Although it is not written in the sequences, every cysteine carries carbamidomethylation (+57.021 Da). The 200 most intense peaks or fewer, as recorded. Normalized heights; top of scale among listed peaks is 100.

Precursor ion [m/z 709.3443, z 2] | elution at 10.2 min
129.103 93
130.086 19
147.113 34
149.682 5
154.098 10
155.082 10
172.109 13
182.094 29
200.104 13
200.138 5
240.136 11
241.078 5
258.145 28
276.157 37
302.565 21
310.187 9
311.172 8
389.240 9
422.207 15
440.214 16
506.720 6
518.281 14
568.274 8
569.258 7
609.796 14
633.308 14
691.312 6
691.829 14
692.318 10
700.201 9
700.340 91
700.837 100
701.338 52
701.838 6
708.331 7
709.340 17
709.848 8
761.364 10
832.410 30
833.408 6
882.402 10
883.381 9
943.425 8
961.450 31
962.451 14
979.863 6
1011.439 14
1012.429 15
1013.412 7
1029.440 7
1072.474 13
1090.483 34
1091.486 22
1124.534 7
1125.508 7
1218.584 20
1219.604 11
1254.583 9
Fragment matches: 147.113 y(1) +K | 276.157 y(2) +E | 389.240 y(3) +I | 518.281 y(4) +E | 633.308 y(5) +D | 761.364 y(6) +Q | 832.410 y(7) +A | 961.450 y(8) +E | 1090.483 y(9) +E | 1218.584 y(10) +K | 609.796 y(10)(2+) | 200.104 b(2) +QA | 1029.440 b(9) | 129.103 y(1)-18 | 130.086 y(1)-17 | 258.145 y(2)-18 | 943.425 y(8)-18 | 1072.474 y(9)-18 | 182.094 b(2)-18 | 310.187 b(3)-18 | 311.172 b(3)-17 | 440.214 b(4)-17 | 568.274 b(5)-18 | 569.258 b(5)-17 | 882.402 b(8)-18 | 883.381 b(8)-17 | 1011.439 b(9)-18 | 1012.429 b(9)-17 | 506.720 b(9)-17(2+) | 1124.534 b(10)-18 | 1125.508 b(10)-17 | 172.109 a(2) | 700.340 prec-18(2+) | 700.837 prec-17(2+) | 709.340 prec(2+) | 200.138 internal-AK | 701.338 prec-17(2+) M+1 | 701.838 prec-17(2+) M+2 | 833.408 y(7) M+1 | 962.451 y(8) M+1 | 1091.486 y(9) M+1
Assignment: QAKEEAQDEIEK [firm]
Mods: none; Error: +0.6 ppm; Share of listed intensity explained: 85%; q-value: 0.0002; Source protein: Dolichol-phosphate mannosyltransferase subunit 1 (GEV33_010239, A0A8J6HF66); Position in protein: 874-885; Order taken from the database: Q1-A2

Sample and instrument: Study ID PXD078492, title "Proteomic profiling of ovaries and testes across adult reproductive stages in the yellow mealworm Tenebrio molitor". The sample was obtained from Tenebrio molitor. Conditions of this sample: material: ovary; time: 1 days post-eclosion. Digestion protease: trypsin. Instrument used: Q Exactive HF. Fragmentation used: HCD.